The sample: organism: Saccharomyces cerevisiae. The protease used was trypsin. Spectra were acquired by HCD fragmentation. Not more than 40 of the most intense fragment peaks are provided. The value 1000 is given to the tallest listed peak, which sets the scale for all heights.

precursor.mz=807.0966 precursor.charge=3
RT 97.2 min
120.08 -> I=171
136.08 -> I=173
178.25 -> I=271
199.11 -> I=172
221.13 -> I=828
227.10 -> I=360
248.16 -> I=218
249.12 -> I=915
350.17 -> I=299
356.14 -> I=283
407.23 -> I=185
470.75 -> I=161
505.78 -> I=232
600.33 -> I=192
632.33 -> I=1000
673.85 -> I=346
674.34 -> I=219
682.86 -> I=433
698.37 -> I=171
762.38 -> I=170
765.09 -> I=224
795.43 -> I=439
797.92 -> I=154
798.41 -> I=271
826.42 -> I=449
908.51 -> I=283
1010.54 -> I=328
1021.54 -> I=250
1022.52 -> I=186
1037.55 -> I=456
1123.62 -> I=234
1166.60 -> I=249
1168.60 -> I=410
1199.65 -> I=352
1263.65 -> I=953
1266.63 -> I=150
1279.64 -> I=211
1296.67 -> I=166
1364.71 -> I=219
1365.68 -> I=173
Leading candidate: RLEPMAQLAIQFGNDSIKPYK (90%)
Calculated mass: 2418.2730 Da | Matched intensity: 23% | Cleavages seen: 7 of 20 | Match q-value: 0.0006 | Observed mass: 2418.268 Da | Residues whose order the peaks leave open: R1-A6, L8-A9, G13-K18, P19-K21
Fragment matches: {"b7": 826.42, "y10": 1168.60, "b9": 1010.54, "y9": 1021.54, "b10": 1123.62, "b9++": 505.78, "y11-NH3": 1279.64, "y3": 407.23, "imm. Y": 136.08, "b6": 698.37, "imm. F": 120.08, "y11": 1296.67}